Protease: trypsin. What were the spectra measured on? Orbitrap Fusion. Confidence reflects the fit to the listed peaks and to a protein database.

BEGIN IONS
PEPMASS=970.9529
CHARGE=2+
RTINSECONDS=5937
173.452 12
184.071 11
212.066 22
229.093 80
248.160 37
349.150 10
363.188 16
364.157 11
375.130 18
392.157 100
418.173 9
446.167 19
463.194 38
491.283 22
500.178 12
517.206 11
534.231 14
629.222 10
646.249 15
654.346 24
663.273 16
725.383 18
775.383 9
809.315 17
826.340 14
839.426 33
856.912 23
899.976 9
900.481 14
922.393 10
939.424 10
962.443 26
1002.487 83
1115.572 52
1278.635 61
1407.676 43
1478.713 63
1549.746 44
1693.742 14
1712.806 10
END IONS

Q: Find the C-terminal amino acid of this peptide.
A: K = lysine.

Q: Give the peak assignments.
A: 248.160 y2, 363.188 y3, 491.283 y4, 654.346 y5, 725.383 y6, 839.426 y7, 1002.487 y8, 1115.572 y9, 1278.635 y10, 1407.676 y11, 1478.713 y12, 1549.746 y13, 775.383 y13²⁺, 1712.806 y14, 856.912 y14²⁺, 229.093 b2, 392.157 b3, 463.194 b4, 534.231 b5, 663.273 b6, 826.340 b7, 939.424 b8, 1693.742 b14, 212.066 b2-NH3, 375.130 b3-NH3, 446.167 b4-NH3, 517.206 b5-NH3, 646.249 b6-NH3, 809.315 b7-NH3, 922.393 b8-NH3, 962.443 precursor-NH3²⁺, 349.150 int NYA

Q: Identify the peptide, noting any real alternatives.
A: NNYAAEYIYNAYKDTK
P(correct): 0.99

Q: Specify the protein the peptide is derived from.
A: Aldehyde-alcohol dehydrogenase (adhE, A0A3E2V859, Enterocloster citroniae), residues 79 to 94; the same sequence is also encoded elsewhere (other genes: 2).

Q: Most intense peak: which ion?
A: Identity of m/z 392.157: b3 - the first 3 residues (NNY), charge 1+.

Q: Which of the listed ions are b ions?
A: b2, b3, b4, b5, b6, b7, b8 and b14.